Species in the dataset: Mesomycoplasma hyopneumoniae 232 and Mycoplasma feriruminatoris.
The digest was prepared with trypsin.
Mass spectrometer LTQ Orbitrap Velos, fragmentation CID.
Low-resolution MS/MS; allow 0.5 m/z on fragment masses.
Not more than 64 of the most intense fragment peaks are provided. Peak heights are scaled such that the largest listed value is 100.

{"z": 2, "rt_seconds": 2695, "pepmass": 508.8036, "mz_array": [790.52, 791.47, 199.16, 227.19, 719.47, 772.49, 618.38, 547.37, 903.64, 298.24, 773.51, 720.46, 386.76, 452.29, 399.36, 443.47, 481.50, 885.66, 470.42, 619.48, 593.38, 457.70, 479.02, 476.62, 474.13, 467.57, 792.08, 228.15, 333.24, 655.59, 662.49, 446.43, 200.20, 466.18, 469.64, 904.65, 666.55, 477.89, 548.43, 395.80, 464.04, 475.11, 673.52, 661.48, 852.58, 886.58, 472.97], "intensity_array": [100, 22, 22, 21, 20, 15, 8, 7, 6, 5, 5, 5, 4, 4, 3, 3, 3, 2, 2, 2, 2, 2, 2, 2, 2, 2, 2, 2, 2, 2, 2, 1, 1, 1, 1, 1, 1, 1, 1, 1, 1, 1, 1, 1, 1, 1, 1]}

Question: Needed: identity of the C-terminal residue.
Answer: Lysine [K].

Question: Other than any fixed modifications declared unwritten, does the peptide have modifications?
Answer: No, none to report.

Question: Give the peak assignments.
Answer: 790.52 = y8 | 791.47 = y8 iso1 | 199.16 = a2 | 227.19 = b2 | 719.47 = y7 | 772.49 = y8-H2O | 618.38 = y6 | 547.37 = y5 | 903.64 = y9 | 298.24 = b3 | 720.46 = y7 iso1 | 386.76 = y8-H2O(2+) | 399.36 = b4 | 443.47 = y9-H2O(2+) | 885.66 = y9-H2O | 470.42 = b5 | 619.48 = y6 iso1 | 904.65 = y9 iso1 | 548.43 = y5 iso1

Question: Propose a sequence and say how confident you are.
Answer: {"ILATATIGEK": "confident, 99%"}

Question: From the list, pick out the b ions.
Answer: b2, b3, b4 and b5.

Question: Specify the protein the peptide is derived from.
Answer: Elongation factor Ts (tsf, Q601Z2, Mesomycoplasma hyopneumoniae), residues 128 to 137.

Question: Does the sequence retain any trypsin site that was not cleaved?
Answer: Missed cleavages: none.

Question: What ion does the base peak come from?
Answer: Ion y8 is the peak at m/z 790.52: the last 8 residues (ATATIGEK), charge 1+.